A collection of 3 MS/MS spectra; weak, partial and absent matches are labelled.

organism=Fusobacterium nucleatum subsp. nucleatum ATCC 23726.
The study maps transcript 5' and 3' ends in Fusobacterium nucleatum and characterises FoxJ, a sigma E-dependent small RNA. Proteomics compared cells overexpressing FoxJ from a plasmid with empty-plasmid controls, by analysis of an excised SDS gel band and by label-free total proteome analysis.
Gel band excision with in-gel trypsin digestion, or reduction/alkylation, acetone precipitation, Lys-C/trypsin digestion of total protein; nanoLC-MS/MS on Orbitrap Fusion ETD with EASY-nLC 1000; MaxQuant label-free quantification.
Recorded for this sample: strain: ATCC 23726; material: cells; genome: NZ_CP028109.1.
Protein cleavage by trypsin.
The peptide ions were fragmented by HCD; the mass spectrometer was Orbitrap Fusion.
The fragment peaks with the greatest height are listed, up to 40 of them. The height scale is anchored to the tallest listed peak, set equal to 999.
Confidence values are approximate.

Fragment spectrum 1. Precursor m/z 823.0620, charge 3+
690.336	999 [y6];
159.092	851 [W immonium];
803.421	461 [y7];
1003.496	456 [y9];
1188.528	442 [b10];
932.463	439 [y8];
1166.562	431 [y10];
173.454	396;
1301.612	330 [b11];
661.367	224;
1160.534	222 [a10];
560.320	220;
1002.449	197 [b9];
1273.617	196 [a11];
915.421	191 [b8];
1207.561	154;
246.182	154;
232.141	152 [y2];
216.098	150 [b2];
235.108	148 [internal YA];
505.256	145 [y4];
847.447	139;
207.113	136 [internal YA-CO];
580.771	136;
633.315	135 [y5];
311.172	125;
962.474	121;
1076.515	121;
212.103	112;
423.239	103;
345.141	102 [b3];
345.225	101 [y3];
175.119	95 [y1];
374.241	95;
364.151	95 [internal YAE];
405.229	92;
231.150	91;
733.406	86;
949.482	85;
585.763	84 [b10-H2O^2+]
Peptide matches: {"SQELGREDSWIYAEIGQC[Carbamidomethyl]LGR": 0.99}
Modifications: carbamidomethylation on C18; Bond coverage: 15 of 20; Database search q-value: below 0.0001; Source protein: Tetratricopeptide repeat protein (HMPREF0397_0477, D5RB92); Precursor neutral mass: 2466.164 Da

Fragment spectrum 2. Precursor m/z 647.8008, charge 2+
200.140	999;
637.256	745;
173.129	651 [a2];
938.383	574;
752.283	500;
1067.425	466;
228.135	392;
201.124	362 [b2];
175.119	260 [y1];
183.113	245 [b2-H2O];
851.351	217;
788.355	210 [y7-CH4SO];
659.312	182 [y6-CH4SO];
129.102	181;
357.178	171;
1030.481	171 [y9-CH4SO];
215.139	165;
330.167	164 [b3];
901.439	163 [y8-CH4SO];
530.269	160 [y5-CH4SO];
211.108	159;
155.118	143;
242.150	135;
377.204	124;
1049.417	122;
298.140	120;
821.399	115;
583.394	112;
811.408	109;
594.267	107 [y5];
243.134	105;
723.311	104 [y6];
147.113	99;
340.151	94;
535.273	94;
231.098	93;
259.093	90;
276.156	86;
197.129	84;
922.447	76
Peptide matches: {"SIELEEGNTM[Oxidation]R": 0.50, "SIEIEEGNTM[Oxidation]R": 0.50}
Leucine and isoleucine cannot be told apart here.
Precursor neutral mass: 1293.587 Da

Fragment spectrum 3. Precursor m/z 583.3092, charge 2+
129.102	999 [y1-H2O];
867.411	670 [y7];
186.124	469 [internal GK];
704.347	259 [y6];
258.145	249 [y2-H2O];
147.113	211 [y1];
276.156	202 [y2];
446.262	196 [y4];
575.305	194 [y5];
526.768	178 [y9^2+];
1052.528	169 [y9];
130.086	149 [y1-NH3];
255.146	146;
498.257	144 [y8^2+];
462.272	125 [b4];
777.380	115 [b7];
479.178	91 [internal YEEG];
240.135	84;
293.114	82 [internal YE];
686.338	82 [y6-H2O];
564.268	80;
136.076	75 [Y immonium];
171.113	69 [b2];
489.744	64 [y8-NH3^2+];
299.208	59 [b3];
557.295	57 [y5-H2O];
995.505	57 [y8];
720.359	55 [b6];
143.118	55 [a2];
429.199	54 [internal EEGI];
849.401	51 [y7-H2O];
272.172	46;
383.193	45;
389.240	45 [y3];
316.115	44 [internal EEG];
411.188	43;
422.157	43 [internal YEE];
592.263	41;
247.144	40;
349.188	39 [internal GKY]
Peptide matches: {"LGKYEEGIEK": 0.98}
Modifications: none; Bond coverage: 9 of 9; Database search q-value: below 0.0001; Source protein: Tetratricopeptide repeat protein (HMPREF0397_0477, D5RB92); Precursor neutral mass: 1164.604 Da